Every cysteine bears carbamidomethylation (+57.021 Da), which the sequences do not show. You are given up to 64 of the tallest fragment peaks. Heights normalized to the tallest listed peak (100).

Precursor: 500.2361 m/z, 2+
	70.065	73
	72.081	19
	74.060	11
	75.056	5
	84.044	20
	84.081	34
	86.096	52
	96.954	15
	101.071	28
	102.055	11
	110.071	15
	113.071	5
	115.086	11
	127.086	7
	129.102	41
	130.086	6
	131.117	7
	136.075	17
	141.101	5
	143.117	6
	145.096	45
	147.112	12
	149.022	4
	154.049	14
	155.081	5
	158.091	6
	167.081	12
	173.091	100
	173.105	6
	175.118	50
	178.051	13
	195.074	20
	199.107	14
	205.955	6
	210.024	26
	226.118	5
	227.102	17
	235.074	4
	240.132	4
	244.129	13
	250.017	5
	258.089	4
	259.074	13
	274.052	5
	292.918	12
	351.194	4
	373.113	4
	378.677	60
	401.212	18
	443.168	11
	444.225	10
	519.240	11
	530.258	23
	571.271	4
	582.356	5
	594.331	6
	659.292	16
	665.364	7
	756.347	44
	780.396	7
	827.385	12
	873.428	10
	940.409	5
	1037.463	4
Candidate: TAAPEEPER (very strong)
PTMs: none
Molecular formula: C41H66N12O17
Measured neutral mass: 998.458 Da
Fragment assignments:
70.07,Imm-P
74.06,a1
84.04,Imm-E-H2O
102.06,Imm-E
145.10,a2
155.08,b2-H2O
158.09,y1-NH3
173.09,b2
175.12,y1
199.11,internal-PE-CO
226.12,b3-H2O
227.10,internal-PE
240.13,internal-AAP
244.13,b3
378.68,y6^2
401.21,y3
530.26,y4
659.29,y5
756.35,y6
827.39,y7

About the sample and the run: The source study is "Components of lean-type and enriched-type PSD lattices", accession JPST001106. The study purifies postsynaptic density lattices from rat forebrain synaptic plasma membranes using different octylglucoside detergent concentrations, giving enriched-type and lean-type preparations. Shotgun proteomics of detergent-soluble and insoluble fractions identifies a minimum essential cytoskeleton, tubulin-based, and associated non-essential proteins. Experimental condition: organism: Rattus norvegicus. For digestion, trypsin was used. The fragmentation method was HCD, and the measurements were made on Q Exactive.